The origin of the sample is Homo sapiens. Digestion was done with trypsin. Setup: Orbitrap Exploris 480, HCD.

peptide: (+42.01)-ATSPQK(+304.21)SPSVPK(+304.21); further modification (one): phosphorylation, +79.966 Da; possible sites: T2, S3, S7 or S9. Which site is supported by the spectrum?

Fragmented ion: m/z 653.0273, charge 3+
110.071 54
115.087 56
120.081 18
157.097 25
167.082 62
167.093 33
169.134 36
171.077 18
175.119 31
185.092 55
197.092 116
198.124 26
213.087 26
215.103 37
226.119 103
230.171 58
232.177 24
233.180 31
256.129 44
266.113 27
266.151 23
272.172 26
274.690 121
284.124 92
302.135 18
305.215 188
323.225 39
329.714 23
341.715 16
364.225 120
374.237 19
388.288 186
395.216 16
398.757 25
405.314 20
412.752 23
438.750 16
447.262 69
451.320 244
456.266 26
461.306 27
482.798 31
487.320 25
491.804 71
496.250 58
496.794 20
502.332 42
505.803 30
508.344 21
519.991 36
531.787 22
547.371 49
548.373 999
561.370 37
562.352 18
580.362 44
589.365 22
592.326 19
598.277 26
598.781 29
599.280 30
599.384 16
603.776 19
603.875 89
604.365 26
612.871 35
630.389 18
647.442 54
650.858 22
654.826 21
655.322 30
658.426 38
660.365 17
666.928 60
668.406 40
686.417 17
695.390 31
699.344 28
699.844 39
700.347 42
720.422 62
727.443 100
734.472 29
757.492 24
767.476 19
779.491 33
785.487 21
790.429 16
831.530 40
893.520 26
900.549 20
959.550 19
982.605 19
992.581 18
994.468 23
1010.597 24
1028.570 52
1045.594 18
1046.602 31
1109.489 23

When tested against y4 at 734.472 and y5 at 831.530, the placement at S7 holds and the placement at S9 does not. ion(s): b3 at 302.135 and b6 at 959.550 | fits: S7 | does not fit: S3. b2 at 215.103, b3 at 302.135 and b6 at 959.550 can be matched with the modification on S7, but not with it on T2. The modification sits at S7, so the peptide is (+42.01)-ATSPQK(+304.21)S(+79.97)PSVPK(+304.21).

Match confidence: 0.99
Interpreted peaks: 451.320 [y1], 548.373 [y2], 274.690 [y2^2], 647.442 [y3], 734.472 [y4], 831.530 [y5], 215.103 [b2], 302.135 [b3], 959.550 [b6], 900.549 [y6-98], 666.928 [y7-98^2], 779.491 [y9-98^2], 197.092 [b2-18], 284.124 [b3-18], 1028.570 [b7-98], 658.426 [int PQK(+304.21)], 305.215 [tag ion]